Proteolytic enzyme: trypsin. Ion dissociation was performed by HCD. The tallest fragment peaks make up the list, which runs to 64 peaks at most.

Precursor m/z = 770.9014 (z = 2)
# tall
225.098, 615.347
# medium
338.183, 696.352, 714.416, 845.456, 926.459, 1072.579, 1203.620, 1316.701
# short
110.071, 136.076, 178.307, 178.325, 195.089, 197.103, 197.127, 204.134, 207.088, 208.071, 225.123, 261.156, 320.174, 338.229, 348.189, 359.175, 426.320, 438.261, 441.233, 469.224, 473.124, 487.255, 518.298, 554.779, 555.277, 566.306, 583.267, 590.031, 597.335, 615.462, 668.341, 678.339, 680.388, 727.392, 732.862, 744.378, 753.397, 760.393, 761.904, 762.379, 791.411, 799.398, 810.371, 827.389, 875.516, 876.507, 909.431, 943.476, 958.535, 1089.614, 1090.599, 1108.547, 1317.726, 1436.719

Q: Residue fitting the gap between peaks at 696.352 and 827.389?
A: Gap: 131.037 | Match: methionine (M) | Residue mass: 131.040

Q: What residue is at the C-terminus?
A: Residue: lysine (K).

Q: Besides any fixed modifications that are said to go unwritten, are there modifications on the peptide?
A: The answer is no.

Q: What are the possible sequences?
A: SHLMNLMVPGLSGGK
Confidence in the match: near certain
Alternative assignments: none close

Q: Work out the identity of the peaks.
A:
* 110.071 = immonium H
* 197.103 = a_2
* 204.134 = y_2
* 207.088 = b_2-18
* 225.098 = b_2
* 261.156 = y_3
* 320.174 = b_3-18
* 338.183 = b_3
* 348.189 = y_4
* 359.175 = internal-LMN
* 469.224 = b_4
* 518.298 = y_6
* 583.267 = b_5
* 597.335 = y_7-18
* 615.347 = y_7
* 678.339 = b_6-18
* 696.352 = b_6
* 714.416 = y_8
* 727.392 = y_14^2
* 761.904 = precursor-18^2
* 799.398 = a_7
* 810.371 = b_7-17
* 827.389 = b_7
* 845.456 = y_9
* 909.431 = b_8-17
* 926.459 = b_8
* 958.535 = y_10
* 1072.579 = y_11
* 1203.620 = y_12
* 1316.701 = y_13